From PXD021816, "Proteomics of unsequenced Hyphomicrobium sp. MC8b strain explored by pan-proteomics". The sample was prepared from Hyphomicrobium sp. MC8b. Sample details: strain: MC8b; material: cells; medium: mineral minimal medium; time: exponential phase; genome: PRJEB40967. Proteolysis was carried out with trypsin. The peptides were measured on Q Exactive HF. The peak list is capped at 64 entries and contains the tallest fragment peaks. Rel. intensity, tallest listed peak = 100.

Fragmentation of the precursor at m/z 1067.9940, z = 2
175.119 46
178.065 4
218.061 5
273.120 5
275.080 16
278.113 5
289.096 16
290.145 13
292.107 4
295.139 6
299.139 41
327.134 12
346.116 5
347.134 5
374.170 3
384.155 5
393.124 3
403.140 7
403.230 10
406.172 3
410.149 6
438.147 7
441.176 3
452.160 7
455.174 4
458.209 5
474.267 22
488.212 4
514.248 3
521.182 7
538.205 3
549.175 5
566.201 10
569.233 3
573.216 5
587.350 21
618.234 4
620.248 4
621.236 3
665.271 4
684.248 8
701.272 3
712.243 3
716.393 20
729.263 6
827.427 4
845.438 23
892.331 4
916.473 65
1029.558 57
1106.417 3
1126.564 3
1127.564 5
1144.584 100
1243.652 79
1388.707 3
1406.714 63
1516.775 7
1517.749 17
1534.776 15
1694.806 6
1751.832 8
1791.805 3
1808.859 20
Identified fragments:
ion	m/z
y1	175.119
y2	290.145
y3	403.230
y4	474.267
y5	587.350
y6	716.393
y7	845.438
y8	916.473
y9	1029.558
y10	1144.584
y11	1243.652
y12	1406.714
y13	1534.776
y14	1694.806
y15	1751.832
y16	1808.859
b2	327.134
b3	384.155
b4	441.176
b6	729.263
b7	892.331
b9	1106.417
y2-NH3	273.120
y7-H2O	827.427
y10-H2O	1126.564
y10-NH3	1127.564
y12-H2O	1388.707
y13-H2O	1516.775
y13-NH3	1517.749
b6-NH3	712.243
a2	299.139
a6	701.272
GC[Carbamidomethyl] internal	218.061
GGC[Carbamidomethyl] internal	275.080
YGG internal	278.113
C[Carbamidomethyl]Q internal	289.096
GC[Carbamidomethyl]Q internal	346.116
GGC[Carbamidomethyl]Q internal	403.140
YGGC[Carbamidomethyl] internal	438.147
C[Carbamidomethyl]QY internal	452.160
Putative IDs:
1. YYGGC[Carbamidomethyl]QYVDIAEQ[Deamidated]LAIDR (confident, 99%)
Modifications: carbamidomethylation on C5 and deamidation on Q13
Calculated monoisotopic mass: 2133.9677 Da
Precursor mass error: +2.7 ppm
Share of listed intensity explained: 88%
Protein match: Serine hydroxymethyltransferase (glyA, A0A1I7NFB8)
Residues: 75-92
Precursor neutral mass: 2133.973 Da